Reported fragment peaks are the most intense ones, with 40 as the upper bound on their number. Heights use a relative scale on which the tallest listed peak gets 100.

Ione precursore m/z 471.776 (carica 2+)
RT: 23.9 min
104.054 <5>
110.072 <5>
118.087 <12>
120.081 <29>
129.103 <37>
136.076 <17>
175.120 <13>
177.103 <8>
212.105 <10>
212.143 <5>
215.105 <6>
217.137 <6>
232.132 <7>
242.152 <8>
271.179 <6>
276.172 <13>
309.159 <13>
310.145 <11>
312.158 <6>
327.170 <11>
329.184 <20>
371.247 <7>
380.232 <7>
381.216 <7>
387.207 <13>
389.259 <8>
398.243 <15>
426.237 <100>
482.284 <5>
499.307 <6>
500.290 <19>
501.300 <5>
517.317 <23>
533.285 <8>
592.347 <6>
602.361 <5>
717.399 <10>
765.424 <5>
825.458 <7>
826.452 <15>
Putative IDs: {"FKIQPPNV": "99%"}
Molecular formula: C45H71N11O11
Matched intensity: 60%
Cleavages seen: 7 of 7
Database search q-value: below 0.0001
Source protein: Lipoprotein localisation LolA/LolB/LppX (DEACI_1622, A0A8S0W7N6)
Protein positions: 213-220
Observed mass: 941.537 Da
Residues the ladder does not order: none
Interpreted peaks: 118.09 = y1, 232.13 = y2, 329.18 = y3, 426.24 = y4, 398.24 = y7^2, 276.17 = b2, 389.26 = b3, 517.32 = b4, 825.46 = b7, 215.11 = y2-17, 312.16 = y3-17, 371.25 = b3-18, 499.31 = b4-18, 500.29 = b4-17, 212.11 = internal PN, 242.15 = internal IQ, 309.16 = internal PPN, 120.08 = Imm-F

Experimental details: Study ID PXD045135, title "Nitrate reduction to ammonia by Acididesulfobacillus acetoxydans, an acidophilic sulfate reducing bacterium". The analysed material came from Acididesulfobacillus acetoxydans. Sample conditions: strain: DSM 29876; material: cells; medium: anoxic basal medium with glycerol and yeast extract; time: mid-exponential phase; treatment: nitrate as electron acceptor (20 mM nitrate). Digestion enzyme: trypsin. Note that the data were acquired on Orbitrap Exploris 480 with HCD fragmentation.